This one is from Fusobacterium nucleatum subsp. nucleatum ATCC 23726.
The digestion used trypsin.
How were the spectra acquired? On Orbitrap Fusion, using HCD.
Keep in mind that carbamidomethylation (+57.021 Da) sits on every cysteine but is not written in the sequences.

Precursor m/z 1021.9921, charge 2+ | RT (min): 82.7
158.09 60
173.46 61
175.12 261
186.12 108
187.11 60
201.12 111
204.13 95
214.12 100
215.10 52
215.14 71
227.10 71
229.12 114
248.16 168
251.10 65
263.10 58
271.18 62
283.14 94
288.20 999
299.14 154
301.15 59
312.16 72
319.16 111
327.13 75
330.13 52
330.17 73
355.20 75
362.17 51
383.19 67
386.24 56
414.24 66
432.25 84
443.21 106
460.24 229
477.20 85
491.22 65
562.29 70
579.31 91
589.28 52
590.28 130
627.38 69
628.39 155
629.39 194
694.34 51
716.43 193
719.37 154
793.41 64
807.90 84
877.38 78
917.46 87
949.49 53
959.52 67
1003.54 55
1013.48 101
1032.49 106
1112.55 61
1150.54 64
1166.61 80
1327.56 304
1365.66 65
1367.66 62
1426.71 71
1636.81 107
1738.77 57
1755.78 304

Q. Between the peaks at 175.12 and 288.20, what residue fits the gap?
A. The residue mass of leucine or isoleucine (L/I) is 113.08, which matches the gap of 113.08.

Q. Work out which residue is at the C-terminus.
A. The residue is arginine (R).

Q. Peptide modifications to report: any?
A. No, there is none to report.

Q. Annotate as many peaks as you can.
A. 158.09 -> y1-NH3+ | 175.12 -> y1+ | 186.12 -> a2+ | 201.12 -> int VT | 214.12 -> b2+ | 229.12 -> int DI | 271.18 -> y2-NH3+ | 288.20 -> y2+ | 312.16 -> int TDI-H2O | 330.17 -> int TDI | 716.43 -> y6+ | 719.37 -> y12++ | 877.38 -> b7+ | 1003.54 -> y9+ | 1013.48 -> prec-NH3++ | 1166.61 -> y10+ | 1327.56 -> b11+ | 1738.77 -> b15-NH3+ | 1755.78 -> b15+

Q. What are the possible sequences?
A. NVNYDRDYTADIVTDIR [99%]

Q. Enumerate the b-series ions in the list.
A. b2, b7, b11 and b15.

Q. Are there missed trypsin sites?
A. n = 1; after R6.